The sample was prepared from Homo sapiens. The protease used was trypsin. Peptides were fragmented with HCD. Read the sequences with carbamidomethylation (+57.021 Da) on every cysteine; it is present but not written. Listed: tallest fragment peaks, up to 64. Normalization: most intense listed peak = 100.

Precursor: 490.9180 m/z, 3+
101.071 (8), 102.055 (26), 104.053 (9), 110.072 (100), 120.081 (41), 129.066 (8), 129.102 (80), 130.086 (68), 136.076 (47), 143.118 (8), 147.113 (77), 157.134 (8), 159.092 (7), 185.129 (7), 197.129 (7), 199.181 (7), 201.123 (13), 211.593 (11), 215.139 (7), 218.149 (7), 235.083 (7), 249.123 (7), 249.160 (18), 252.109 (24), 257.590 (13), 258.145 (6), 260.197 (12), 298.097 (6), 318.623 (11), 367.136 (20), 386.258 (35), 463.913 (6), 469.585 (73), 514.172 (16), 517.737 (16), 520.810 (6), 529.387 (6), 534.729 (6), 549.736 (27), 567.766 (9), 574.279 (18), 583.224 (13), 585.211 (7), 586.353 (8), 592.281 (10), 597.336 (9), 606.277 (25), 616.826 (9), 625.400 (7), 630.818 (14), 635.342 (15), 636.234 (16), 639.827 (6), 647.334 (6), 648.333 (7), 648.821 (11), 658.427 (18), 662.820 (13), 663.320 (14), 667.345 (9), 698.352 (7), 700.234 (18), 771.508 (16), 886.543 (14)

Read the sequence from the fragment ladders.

A neutral mass of 1469.732 Da follows from the precursor at m/z 490.9180 with charge 3+.

y series, reading in from the C-terminus, initial value water plus a proton (19.018):
y1 147.113: +128.095 = K
y2 260.197: +113.084 = L/I
y4 529.387: +269.190 = perhaps L/I + R (order unknown)
y5 658.427: +129.040 = E
y6 771.508: +113.081 = L/I
y7 886.543: +115.035 = D
The gap from the last y ion to the whole peptide (MH+) is 584.20, which corresponds to residues left unassigned

b series, reading in from the N-terminus, initial value a proton (1.007):
b2 252.109: +251.102 = perhaps H + N (order unknown)
b3 367.136: +115.027 = D
b4 514.172: +147.036 = M(+15.99)
b5 585.211: +71.039 = A
b6 700.234: +115.023 = D

Sequence with mass gaps: <gap 251.102>DM(+15.99)ADLE<gap 269.190>LK. Mass does not tell L from I, so L stands for either.

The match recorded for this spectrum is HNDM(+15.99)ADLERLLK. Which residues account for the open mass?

251.102 Da is HN, whose residues add up to 251.102.
269.190 Da is RL, whose residues add up to 269.185.
The whole peptide comes to 1469.730 Da, against 1469.732 measured.

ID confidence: high
Matched peaks: immonium H (110.07) | y1-H2O (129.10) | y1 (147.11) | precursor-CH4SO+++ (469.59) | y1-NH3 (130.09) | y6++ (386.26) | b9++ (549.74) | immonium E (102.06) | b10++ (606.28) | b2 (252.11) | b3 (367.14) | b6 (700.23) | y5 (658.43) | y6 (771.51) | b4 (514.17) | b6-CH4SO (636.23) | y11-CH4SO++ (635.34) | b11++ 13C (663.32) | y7 (886.54) | b11++ (662.82) | b4++ (257.59) | y2 (260.20) | y11++ (667.35) | immonium M (104.05) | b5 (585.21) | b2-NH3 (235.08) | y4 (529.39)